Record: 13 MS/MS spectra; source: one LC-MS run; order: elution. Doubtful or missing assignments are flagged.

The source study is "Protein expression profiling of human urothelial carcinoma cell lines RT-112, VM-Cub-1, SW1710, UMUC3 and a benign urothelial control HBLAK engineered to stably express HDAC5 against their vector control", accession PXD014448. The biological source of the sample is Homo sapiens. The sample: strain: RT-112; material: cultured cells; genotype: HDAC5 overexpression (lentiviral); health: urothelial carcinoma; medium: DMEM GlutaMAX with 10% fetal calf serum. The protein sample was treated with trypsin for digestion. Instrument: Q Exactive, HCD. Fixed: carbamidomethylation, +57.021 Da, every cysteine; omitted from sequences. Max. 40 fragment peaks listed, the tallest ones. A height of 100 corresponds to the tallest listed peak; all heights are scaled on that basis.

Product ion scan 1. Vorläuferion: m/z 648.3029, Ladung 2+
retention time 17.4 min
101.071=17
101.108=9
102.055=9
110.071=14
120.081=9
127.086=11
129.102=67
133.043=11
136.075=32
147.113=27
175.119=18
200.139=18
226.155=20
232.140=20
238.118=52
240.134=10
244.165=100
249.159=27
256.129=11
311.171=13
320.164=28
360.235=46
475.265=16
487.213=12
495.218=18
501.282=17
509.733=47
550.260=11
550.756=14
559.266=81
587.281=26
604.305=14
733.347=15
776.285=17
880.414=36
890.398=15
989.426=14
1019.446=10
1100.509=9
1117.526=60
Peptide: LYCEKENDPK
P(correct): 0.90
Molecular formula: C55H86N14O20S
Mass error: +3.8 ppm
Protein: Isoleucine--tRNA ligase, mitochondrial (IARS2, Q9NSE4)
Protein positions: 806-815
Peaks accounted for: 147.113 -> y1 | 244.165 -> y2 | 1019.446 -> y8 | 129.102 -> y1-H2O | 226.155 -> y2-H2O | 249.159 -> a2 | 101.108 -> imm K | 102.055 -> imm E | 133.043 -> imm C(cam) | 136.075 -> imm Y

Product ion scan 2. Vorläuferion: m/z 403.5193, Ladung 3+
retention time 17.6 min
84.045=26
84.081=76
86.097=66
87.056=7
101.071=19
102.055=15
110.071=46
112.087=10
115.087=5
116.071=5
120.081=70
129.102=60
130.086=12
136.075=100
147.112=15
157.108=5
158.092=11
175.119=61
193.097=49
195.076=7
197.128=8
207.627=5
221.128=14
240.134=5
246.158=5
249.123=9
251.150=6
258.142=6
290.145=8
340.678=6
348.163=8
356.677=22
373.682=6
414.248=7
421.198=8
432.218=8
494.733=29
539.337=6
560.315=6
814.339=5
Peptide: GYFEHREDR
P(correct): 0.99
Molecular formula: C52H73N17O17
Mass error: -0.8 ppm
Protein: Heterogeneous nuclear ribonucleoprotein U-like protein 1 (HNRNPUL1, Q9BUJ2)
Protein positions: 182-190
Peaks accounted for: 175.119 -> y1 | 290.145 -> y2 | 356.677 -> y5++ | 421.198 -> y6++ | 494.733 -> y7++ | 157.108 -> y1-H2O | 158.092 -> y1-NH3 | 348.163 -> y5-NH3++ | 193.097 -> a2 | 84.045 -> imm E-H2O | 102.055 -> imm E | 110.071 -> imm H | 112.087 -> imm R-NH3 | 120.081 -> imm F | 136.075 -> imm Y

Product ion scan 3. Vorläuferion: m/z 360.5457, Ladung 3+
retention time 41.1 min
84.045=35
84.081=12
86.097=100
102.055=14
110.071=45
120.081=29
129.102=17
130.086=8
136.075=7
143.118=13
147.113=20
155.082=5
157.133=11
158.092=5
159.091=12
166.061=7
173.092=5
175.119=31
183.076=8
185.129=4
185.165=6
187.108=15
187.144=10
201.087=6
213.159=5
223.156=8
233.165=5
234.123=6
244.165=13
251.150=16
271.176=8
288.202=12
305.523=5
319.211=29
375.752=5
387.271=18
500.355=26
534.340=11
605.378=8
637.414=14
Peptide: TNNLSKKFK
P(correct): 0.90
Molecular formula: C48H82N14O14
Mass error: +1.6 ppm
Protein: Dystonin (DST, Q03001)
Protein positions: 4346-4354
Peaks accounted for: 147.113 -> y1 | 637.414 -> y5 | 319.211 -> y5++ | 375.752 -> y6++ | 129.102 -> y1-H2O | 130.086 -> y1-NH3 | 84.081 -> imm K-NH3 | 86.097 -> imm L/I | 120.081 -> imm F

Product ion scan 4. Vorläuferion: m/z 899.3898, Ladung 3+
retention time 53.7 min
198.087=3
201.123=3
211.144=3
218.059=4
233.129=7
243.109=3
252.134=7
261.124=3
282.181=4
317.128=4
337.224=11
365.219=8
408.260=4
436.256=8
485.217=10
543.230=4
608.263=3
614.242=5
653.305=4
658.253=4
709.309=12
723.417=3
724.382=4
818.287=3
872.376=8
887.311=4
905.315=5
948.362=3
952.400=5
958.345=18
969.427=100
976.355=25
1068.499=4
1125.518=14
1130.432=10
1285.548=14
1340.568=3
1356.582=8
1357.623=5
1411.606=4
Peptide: NQYHDCSAPGPLACGVPYTCCIR
P(correct): 0.99
Molecular formula: C112H170N34O36S4
Mass error: +2.8 ppm
Protein: Tetraspanin-15 (TSPAN15, O95858)
Protein positions: 166-188
Peaks accounted for: 608.263 -> y4 | 709.309 -> y5 | 872.376 -> y6 | 969.427 -> y7 | 485.217 -> y7++ | 1068.499 -> y8 | 1125.518 -> y9 | 1285.548 -> y10 | 1356.582 -> y11 | 243.109 -> b2 | 543.230 -> b4 | 658.253 -> b5 | 818.287 -> b6 | 905.315 -> b7 | 976.355 -> b8 | 1130.432 -> b10 | 614.242 -> b11++ | 1340.568 -> b12 | 1411.606 -> b13 | 952.400 -> y7-NH3 | 887.311 -> b7-H2O | 958.345 -> b8-H2O | 948.362 -> a8 | 211.144 -> int. PL | 218.059 -> int. CG | 233.129 -> int. PY-CO | 252.134 -> int. PGP | 261.124 -> int. PY | 282.181 -> int. PLA | 317.128 -> int. CGV | 365.219 -> int. PGPL | 436.256 -> int. PGPLA

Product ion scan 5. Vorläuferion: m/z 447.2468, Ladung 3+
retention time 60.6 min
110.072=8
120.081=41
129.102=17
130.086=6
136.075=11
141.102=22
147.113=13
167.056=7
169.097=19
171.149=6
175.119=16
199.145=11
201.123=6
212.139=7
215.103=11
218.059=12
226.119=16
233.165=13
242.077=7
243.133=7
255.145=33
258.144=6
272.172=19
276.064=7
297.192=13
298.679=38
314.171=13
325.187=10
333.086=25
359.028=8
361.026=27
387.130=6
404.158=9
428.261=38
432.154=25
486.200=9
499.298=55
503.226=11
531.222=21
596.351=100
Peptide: KQMQDIPINPR
P(correct): 0.65
Competing matches: anything else - 0.35
Peaks accounted for: 175.119 -> y1 | 272.172 -> y2 | 499.298 -> y4 | 596.351 -> y5 | 298.679 -> y5++ | 255.145 -> y2-NH3 | 120.081 -> b2-H2O++ | 325.187 -> int. PIN

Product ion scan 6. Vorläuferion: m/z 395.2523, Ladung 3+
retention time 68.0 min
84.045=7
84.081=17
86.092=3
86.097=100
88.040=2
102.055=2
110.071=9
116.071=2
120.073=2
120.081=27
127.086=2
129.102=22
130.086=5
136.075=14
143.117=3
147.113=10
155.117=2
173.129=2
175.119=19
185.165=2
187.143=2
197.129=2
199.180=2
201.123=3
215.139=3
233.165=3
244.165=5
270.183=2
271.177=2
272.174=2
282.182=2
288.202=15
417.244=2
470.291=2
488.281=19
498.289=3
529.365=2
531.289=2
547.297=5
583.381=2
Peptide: IKIDIIAELR
P(correct): 0.99
Molecular formula: C54H98N14O15
Mass error: +1.2 ppm
Protein: rRNA N(6)-adenosine-methyltransferase METTL5 (METTL5, Q9NRN9)
Protein positions: 174-183
Peaks accounted for: 175.119 -> y1 | 288.202 -> y2 | 417.244 -> y3 | 488.281 -> y4 | 470.291 -> b4 | 583.381 -> b5 | 271.177 -> y2-NH3 | 84.045 -> imm E-H2O | 84.081 -> imm K-NH3 | 86.097 -> imm L/I | 88.040 -> imm D | 102.055 -> imm E

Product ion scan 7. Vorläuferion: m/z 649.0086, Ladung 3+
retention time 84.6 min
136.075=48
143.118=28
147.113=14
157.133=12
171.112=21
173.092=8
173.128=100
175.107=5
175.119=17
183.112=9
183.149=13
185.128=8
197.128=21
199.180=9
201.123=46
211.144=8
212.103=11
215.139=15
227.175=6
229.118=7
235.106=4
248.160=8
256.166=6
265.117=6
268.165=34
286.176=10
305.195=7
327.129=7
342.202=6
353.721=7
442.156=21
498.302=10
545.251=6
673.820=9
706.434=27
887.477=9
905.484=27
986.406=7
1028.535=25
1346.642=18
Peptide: SILTAIPNDDPYFHITK
P(correct): 0.90
Molecular formula: C90H137N21O27
Mass error: +2.4 ppm
Protein: Conserved oligomeric Golgi complex subunit 8 (COG8, Q96MW5)
Protein positions: 257-273
Peaks accounted for: 147.113 -> y1 | 248.160 -> y2 | 498.302 -> y4 | 905.484 -> y7 | 1346.642 -> y11 | 673.820 -> y11++ | 201.123 -> b2 | 887.477 -> y7-H2O | 183.112 -> b2-H2O | 173.128 -> a2 | 157.133 -> int. AI-CO | 173.092 -> int. TA | 183.149 -> int. IP-CO | 185.128 -> int. AI | 197.128 -> int. LT-H2O | 199.180 -> int. IL-CO | 211.144 -> int. IP | 212.103 -> int. PN | 215.139 -> int. LT | 227.175 -> int. IL | 268.165 -> int. LTA-H2O | 286.176 -> int. LTA | 327.129 -> int. PND | 442.156 -> int. PNDD | 545.251 -> int. PYFH | 136.075 -> imm Y

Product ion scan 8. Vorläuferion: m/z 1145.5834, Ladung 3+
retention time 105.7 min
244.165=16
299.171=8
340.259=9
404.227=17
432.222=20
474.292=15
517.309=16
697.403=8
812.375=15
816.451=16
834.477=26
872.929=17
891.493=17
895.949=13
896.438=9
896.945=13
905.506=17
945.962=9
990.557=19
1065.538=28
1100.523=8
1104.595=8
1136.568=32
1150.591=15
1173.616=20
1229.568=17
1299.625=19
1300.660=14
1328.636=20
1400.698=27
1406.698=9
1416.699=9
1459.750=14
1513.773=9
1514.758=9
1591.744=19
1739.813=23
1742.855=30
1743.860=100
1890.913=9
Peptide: LLLLHDADVNSQSATGNTALTYACAGGFVDIVK
P(correct): 0.90
Molecular formula: C150H240N40O50S
Mass error: +2.8 ppm
Protein: Ankyrin repeat and KH domain-containing protein 1 (ANKHD1, Q8IWZ3)
Protein positions: 290-322
Peaks accounted for: 474.292 -> y4 | 834.477 -> y8 | 905.506 -> y9 | 1065.538 -> y10 | 1136.568 -> y11 | 1299.625 -> y12 | 1400.698 -> y13 | 1513.773 -> y14 | 340.259 -> b3 | 891.493 -> b8 | 990.557 -> b9 | 1104.595 -> b10 | 816.451 -> y8-H2O | 1173.616 -> b11-H2O | 1459.750 -> b14-H2O

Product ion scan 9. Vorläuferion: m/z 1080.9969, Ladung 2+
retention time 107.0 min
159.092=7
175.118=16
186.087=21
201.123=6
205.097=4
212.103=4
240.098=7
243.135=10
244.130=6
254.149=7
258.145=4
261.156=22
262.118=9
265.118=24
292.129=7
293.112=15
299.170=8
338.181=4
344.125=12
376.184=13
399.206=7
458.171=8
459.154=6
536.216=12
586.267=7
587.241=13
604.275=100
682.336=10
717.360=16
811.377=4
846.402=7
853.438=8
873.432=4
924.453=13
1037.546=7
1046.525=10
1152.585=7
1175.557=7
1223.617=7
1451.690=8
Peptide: EYFGGFGEVESIELPMDNK
P(correct): 0.90
Molecular formula: C97H141N21O33S
Mass error: +3.3 ppm
Protein: Heterogeneous nuclear ribonucleoprotein D0 (HNRNPD, Q14103)
Protein positions: 200-218
Peaks accounted for: 261.156 -> y2 | 376.184 -> y3 | 604.275 -> y5 | 717.360 -> y6 | 846.402 -> y7 | 1046.525 -> y9 | 1175.557 -> y10 | 293.112 -> b2 | 244.130 -> y2-NH3 | 586.267 -> y5-H2O | 587.241 -> y5-NH3 | 536.216 -> b5-H2O | 265.118 -> a2 | 201.123 -> int. SI | 205.097 -> int. FG | 243.135 -> int. IE | 262.118 -> int. FGG | 344.125 -> int. PMD | 458.171 -> int. PMDN

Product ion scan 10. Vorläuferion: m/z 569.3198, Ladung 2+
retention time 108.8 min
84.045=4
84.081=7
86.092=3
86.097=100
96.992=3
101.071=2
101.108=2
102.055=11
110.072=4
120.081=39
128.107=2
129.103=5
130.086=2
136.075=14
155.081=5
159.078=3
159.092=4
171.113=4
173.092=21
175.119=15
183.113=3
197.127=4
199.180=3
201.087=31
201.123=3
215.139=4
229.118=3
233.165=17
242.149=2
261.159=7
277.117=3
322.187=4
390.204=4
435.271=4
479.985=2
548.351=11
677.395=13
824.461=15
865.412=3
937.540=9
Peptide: AELFELLFR
P(correct): 0.50
Competing matches: AEIFEIIFR - 0.50
The sequence fits with Ile and with Leu.
Peaks accounted for (top candidate): 175.119 -> y1 | 322.187 -> y2 | 435.271 -> y3 | 548.351 -> y4 | 677.395 -> y5 | 824.461 -> y6 | 937.540 -> y7 | 201.087 -> b2 | 173.092 -> a2 | 233.165 -> int. LF-CO | 261.159 -> int. LF | 277.117 -> int. FE | 390.204 -> int. ELF | 84.045 -> imm E-H2O | 86.097 -> imm L/I | 102.055 -> imm E | 120.081 -> imm F

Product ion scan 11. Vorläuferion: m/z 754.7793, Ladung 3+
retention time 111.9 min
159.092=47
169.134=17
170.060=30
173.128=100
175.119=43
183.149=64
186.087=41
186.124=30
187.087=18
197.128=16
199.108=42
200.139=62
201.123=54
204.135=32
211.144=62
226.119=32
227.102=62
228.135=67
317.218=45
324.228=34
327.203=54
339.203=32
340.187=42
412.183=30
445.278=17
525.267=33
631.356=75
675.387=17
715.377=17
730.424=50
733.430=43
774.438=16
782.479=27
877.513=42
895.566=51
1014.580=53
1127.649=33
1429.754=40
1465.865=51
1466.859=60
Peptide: IKVVNVELPIEANLVWQLGK
P(correct): 0.90
Molecular formula: C106H176N26O28
Mass error: +0.6 ppm
Protein: Heat shock protein 105 kDa (HSPH1, Q92598)
Protein positions: 589-608
Peaks accounted for: 204.135 -> y2 | 317.218 -> y3 | 445.278 -> y4 | 631.356 -> y5 | 730.424 -> y6 | 782.479 -> b7 | 895.566 -> b8 | 186.124 -> y2-H2O | 675.387 -> y12-H2O++ | 324.228 -> b3-NH3 | 327.203 -> int. NLV | 340.187 -> int. ELP | 525.267 -> int. PIEAN | 159.092 -> imm W

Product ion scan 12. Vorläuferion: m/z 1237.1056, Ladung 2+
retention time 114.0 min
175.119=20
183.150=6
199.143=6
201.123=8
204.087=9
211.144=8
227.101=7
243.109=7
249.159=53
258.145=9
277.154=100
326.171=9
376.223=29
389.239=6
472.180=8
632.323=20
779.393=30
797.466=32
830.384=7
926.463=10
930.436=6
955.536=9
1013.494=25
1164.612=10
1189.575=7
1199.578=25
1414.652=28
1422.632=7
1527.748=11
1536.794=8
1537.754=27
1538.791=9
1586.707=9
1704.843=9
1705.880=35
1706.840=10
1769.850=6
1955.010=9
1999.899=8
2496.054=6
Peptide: YLVVNDNQISQWSFFNELEK
P(correct): 0.99
Molecular formula: C114H165N27O35
Mass error: +0.2 ppm
Protein: Tubulin-specific chaperone E (TBCE, Q15813)
Protein positions: 311-330
Peaks accounted for: 389.239 -> y3 | 632.323 -> y5 | 779.393 -> y6 | 926.463 -> y7 | 1013.494 -> y8 | 1199.578 -> y9 | 1414.652 -> y11 | 1527.748 -> y12 | 1769.850 -> y14 | 277.154 -> b2 | 376.223 -> b3 | 258.145 -> y2-H2O | 249.159 -> a2 | 199.143 -> int. VV | 201.123 -> int. IS | 243.109 -> int. NQ | 472.180 -> int. NDNQ

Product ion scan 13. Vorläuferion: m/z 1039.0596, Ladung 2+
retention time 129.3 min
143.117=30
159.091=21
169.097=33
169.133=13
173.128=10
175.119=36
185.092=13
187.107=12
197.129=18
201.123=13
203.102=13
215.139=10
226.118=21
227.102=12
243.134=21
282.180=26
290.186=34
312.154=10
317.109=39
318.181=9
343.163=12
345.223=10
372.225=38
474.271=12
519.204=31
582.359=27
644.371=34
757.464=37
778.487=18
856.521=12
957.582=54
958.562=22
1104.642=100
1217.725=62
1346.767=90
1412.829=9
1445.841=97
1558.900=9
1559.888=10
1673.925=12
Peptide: TTSNDIVEIFTVLGIEAVR
P(correct): 0.99
Molecular formula: C92H153N23O31
Mass error: -2.7 ppm
Protein: DNA-directed RNA polymerase II subunit RPB1 (POLR2A, P24928)
Protein positions: 1357-1375
Peaks accounted for: 175.119 -> y1 | 345.223 -> y3 | 474.271 -> y4 | 644.371 -> y6 | 757.464 -> y7 | 856.521 -> y8 | 957.582 -> y9 | 1104.642 -> y10 | 1217.725 -> y11 | 1346.767 -> y12 | 1445.841 -> y13 | 1558.900 -> y14 | 1673.925 -> y15 | 203.102 -> b2 | 519.204 -> b5 | 185.092 -> b2-H2O | 173.128 -> int. TV-CO | 201.123 -> int. TV | 215.139 -> int. EI-CO | 243.134 -> int. EI | 317.109 -> int. SND | 343.163 -> int. NDI